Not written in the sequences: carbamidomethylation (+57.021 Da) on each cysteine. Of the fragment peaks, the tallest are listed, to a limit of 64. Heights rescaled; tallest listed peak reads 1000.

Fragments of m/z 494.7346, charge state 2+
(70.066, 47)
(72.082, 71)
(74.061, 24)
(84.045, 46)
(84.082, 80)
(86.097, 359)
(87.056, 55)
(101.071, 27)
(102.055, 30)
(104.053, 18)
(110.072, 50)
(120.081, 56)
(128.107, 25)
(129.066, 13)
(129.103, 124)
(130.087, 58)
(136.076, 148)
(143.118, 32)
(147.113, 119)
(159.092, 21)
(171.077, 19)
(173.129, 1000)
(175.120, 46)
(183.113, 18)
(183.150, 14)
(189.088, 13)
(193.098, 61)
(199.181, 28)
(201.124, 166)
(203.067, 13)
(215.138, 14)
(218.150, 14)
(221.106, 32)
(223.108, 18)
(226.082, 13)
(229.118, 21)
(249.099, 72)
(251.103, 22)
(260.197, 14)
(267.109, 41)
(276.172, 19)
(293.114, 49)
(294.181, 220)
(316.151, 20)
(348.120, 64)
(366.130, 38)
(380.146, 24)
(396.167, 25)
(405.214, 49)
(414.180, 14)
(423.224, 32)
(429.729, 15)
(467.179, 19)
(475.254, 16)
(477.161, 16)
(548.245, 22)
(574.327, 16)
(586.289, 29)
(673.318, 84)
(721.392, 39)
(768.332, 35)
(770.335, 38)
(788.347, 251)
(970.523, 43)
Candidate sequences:
- SLDSYEFK 99%
PTMs: none | Elemental formula: C45H65N9O16 | Theoretical neutral mass: 987.4549 Da | Error: -0.3 ppm | Share of listed intensity explained: 76% | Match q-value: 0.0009 | Organism: Sordaria macrospora | Precursor neutral mass: 987.455 Da | Residues whose order the peaks leave open: S1-L2
Interpreted peaks: {"84.045": "imm. E-H2O", "84.082": "imm. K-NH3", "86.097": "imm. L/I", "102.055": "imm. E", "120.081": "imm. F", "129.103": "y1-H2O", "130.087": "y1-NH3", "136.076": "imm. Y", "147.113": "y1", "173.129": "a2", "183.113": "b2-H2O", "201.124": "b2", "203.067": "int DS", "223.108": "int SY-CO", "229.118": "int LD", "251.103": "int SY", "276.172": "y2-H2O", "293.114": "int YE", "294.181": "y2", "316.151": "b3", "348.120": "int DSY-H2O", "366.130": "int DSY", "380.146": "int SYE", "405.214": "y3-H2O", "423.224": "y3", "586.289": "y4", "673.318": "y5", "770.335": "y6-H2O", "788.347": "y6"}

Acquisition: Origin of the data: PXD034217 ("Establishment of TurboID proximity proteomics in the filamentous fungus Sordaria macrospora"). The sample is from Sordaria macrospora. Digestion protease: trypsin. Instrument for these spectra: Q Exactive HF. Fragments with a clear isotope pattern were recalculated as singly charged ions.